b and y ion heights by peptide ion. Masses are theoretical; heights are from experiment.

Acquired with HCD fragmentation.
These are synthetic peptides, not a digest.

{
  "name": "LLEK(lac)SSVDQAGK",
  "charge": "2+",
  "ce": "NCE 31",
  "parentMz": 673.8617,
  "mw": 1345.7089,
  "masses": [791.389, 227.175, 991.505, 1120.548, 704.357, 518.257, 617.320, 617.325, 403.230, 204.134, 275.171, 356.218, 147.113, 556.334, 1233.632, 560.778, 496.256, 643.366, 829.467, 730.398, 309.166, 1072.552, 472.750],
  "heights": [100, 72, 53, 52, 46, 32, 29, 29, 24, 24, 18, 10, 9, 9, 8, 8, 7, 3, 1, 1, 1, 1, 1],
  "label": ["y8", "b2", "y9", "y10", "y7", "y5", "y11++", "y6", "y4", "y2", "y3", "b3", "y1", "b4", "y11", "y10++", "y9++", "b5", "b7", "b6", "y6++", "b9", "b8++"]
}

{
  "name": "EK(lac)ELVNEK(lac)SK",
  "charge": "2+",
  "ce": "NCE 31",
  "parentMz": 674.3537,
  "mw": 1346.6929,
  "masses": [147.113, 1018.542, 776.415, 677.346, 330.166, 234.145, 889.499, 434.261, 459.209, 563.304, 445.253, 572.293, 671.361, 609.832, 1218.658, 509.774, 1114.563, 393.206],
  "heights": [100, 80, 68, 65, 65, 48, 39, 31, 19, 14, 10, 8, 6, 3, 3, 2, 1, 1],
  "label": ["y1", "y8", "y6", "y5", "b2", "y2", "y7", "y3", "b3", "y4", "y7++", "b4", "b5", "y9++", "y9", "y8++", "b8", "b6++"]
}

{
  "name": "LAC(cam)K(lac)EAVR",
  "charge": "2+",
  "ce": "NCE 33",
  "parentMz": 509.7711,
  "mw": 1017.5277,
  "masses": [674.383, 474.267, 345.224, 185.128, 175.119, 274.187, 337.695],
  "heights": [100, 83, 35, 35, 33, 10, 5],
  "label": ["y5", "y4", "y3", "b2", "y1", "y2", "y5++"]
}

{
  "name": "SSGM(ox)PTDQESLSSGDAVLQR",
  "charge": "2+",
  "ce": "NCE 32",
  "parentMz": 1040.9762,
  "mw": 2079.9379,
  "masses": [851.916, 175.119, 932.480, 416.262, 1132.596, 379.128, 232.093, 1702.824, 1261.638, 758.416, 586.367, 1389.697, 925.433, 303.178, 577.229, 1045.564, 820.314, 845.448, 803.389, 515.330, 997.460, 1036.389, 476.181, 1504.724, 1149.473],
  "heights": [100, 56, 55, 50, 47, 37, 33, 32, 29, 25, 20, 16, 15, 15, 11, 9, 8, 7, 6, 5, 5, 5, 4, 3, 1],
  "label": ["y16++", "y1", "y9", "y3", "y11", "b4", "b3", "y16", "y12", "y7", "y5", "y13", "y17++", "y2", "b6", "y10", "b8", "y8", "y15++", "y4", "y19++", "b10", "b5", "y14", "b11"]
}